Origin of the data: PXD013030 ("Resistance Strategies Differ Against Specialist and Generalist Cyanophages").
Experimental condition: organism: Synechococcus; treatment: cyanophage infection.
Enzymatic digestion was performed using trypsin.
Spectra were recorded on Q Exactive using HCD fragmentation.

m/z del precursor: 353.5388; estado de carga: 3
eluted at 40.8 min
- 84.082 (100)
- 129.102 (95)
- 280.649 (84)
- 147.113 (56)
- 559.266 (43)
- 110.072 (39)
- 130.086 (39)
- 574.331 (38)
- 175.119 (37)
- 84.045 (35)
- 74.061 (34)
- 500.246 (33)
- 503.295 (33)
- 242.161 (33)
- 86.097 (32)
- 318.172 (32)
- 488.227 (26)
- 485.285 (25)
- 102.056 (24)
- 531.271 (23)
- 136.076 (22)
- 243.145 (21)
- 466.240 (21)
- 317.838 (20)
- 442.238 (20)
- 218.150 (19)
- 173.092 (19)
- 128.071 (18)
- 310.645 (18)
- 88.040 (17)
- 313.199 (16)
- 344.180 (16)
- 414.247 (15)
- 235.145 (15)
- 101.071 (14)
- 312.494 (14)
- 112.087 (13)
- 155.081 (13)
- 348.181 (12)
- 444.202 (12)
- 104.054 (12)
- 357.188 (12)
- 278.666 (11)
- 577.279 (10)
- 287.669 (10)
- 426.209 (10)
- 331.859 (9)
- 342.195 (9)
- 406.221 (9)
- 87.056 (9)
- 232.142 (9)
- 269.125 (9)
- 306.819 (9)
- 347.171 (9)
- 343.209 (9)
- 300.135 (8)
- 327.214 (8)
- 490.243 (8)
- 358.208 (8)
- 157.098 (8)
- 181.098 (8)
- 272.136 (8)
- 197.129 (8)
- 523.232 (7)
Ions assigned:
| m/z | ion |
|---|---|
| 175.119 | y1 +R |
| 503.295 | y4 +SLQ |
| 574.331 | y5 +A |
| 287.669 | y5++ |
| 485.285 | b5 |
| 243.145 | b5++ |
| 278.666 | b6++ +A |
| 84.045 | immonium Q-NH3 |
| 86.097 | immonium L/I |
| 101.071 | immonium Q |
| 112.087 | immonium R-NH3 |
Plausible peptides:
* SAAVRASLQR, probability 0.35
* none of these, probability 0.65
Observed mass: 1057.595 Da